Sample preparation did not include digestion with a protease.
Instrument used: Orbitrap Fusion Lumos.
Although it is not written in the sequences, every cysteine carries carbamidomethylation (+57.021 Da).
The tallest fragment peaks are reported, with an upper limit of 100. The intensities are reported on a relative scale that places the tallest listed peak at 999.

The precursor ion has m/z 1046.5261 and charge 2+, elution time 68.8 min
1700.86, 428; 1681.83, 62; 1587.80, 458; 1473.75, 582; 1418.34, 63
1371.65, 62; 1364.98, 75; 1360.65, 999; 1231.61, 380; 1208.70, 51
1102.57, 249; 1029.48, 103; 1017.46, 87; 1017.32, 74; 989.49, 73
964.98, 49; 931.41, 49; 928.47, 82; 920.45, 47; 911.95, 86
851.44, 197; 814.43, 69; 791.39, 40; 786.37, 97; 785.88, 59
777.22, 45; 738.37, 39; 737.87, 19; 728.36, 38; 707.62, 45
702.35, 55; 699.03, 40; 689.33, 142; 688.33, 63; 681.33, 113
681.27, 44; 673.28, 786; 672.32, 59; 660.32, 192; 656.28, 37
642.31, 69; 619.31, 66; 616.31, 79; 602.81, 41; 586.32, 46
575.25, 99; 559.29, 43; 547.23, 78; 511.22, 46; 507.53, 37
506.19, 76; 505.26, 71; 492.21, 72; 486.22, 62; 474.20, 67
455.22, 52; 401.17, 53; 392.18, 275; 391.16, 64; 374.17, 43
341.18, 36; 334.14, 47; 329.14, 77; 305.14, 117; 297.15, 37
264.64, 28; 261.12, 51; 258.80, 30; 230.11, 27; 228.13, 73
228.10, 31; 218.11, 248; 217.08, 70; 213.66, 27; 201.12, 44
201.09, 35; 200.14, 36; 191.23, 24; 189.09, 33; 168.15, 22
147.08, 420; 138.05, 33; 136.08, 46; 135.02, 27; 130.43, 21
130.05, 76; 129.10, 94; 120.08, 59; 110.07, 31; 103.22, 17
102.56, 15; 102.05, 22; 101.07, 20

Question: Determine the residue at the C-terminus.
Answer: Glutamine (Q).

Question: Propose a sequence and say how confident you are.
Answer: SETTQLSKNLEELNISSAQ
P(correct): 0.99

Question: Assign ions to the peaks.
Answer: 147.08 -> y1 | 218.11 -> y2 | 305.14 -> y3 | 392.18 -> y4 | 505.26 -> y5 | 619.31 -> y6 | 217.08 -> b2 | 547.23 -> b5 | 660.32 -> b6 | 989.49 -> b9 | 1102.57 -> b10 | 1231.61 -> b11 | 616.31 -> b11(2+) | 1360.65 -> b12 | 1473.75 -> b13 | 1587.80 -> b14 | 1700.86 -> b15 | 130.05 -> y1-17 | 201.09 -> y2-17 | 374.17 -> y4-18 | 401.17 -> b4-18 | 642.31 -> b6-18 | 672.32 -> b12-17(2+) | 728.36 -> b13-18(2+) | 785.88 -> b14-17(2+) | 964.98 -> b18-17(2+) | 189.09 -> a2 | 200.14 -> int NL-28 | 201.12 -> int LS | 228.13 -> int NL | 230.11 -> int TQ | 486.22 -> int NLEE | 101.07 -> imm. Q | 102.05 -> imm. E

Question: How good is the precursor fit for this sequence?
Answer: Calculated m/z: 1046.5239; error: +2.1 ppm.

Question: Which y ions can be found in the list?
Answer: y1, y2, y3, y4, y5 and y6.